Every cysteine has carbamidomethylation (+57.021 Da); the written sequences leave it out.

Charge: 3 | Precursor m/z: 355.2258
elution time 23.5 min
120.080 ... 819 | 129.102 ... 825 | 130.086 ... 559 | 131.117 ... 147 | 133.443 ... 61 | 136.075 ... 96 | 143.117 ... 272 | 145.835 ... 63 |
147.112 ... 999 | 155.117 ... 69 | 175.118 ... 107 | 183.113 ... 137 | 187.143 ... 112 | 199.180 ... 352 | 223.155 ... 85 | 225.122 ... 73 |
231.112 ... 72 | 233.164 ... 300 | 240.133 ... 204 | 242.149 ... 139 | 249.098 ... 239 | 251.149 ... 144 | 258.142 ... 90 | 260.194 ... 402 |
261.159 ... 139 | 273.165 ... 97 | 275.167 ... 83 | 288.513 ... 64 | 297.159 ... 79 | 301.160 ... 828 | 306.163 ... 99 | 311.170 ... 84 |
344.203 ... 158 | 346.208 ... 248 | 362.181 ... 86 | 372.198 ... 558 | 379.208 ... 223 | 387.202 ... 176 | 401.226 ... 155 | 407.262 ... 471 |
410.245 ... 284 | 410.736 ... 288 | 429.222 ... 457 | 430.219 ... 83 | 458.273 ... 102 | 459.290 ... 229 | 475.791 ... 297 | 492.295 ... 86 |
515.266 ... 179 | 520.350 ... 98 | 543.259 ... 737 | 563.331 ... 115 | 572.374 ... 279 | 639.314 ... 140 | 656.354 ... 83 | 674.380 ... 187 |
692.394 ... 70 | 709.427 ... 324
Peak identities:
ion	m/z
y1-H2O	129.102
y1-NH3	130.086
y1	147.112
a2	199.180
y2-NH3	258.142
y2	275.167
y3	346.208
internal-LQH	379.208
y7-NH3++	410.736
y4	459.290
y8++	475.791
b4	492.295
y5	572.374
y6-NH3	692.394
y6	709.427
Top candidate: LLQHIIAQK - confident
Modified residues: none | Molecular formula: C49H86N14O12 | Monoisotopic mass: 1062.6550 Da | Bonds covered: 7 of 8 | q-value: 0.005 | Species: Caenorhabditis elegans | Observed mass: 1062.656 Da | Order not shown by the fragments: L2-Q3

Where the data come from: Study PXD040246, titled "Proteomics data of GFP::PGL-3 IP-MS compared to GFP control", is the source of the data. The sample was sourced from Caenorhabditis elegans. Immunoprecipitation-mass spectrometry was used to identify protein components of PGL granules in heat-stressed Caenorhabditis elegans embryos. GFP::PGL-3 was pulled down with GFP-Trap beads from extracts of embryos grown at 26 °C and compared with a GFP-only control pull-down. Conditions of this sample: material: embryos; treatment: heat stress (26 °C); extract: GFP-Trap immunoprecipitation. Digested with trypsin. Instrument: Orbitrap Exploris 480; fragmentation: HCD.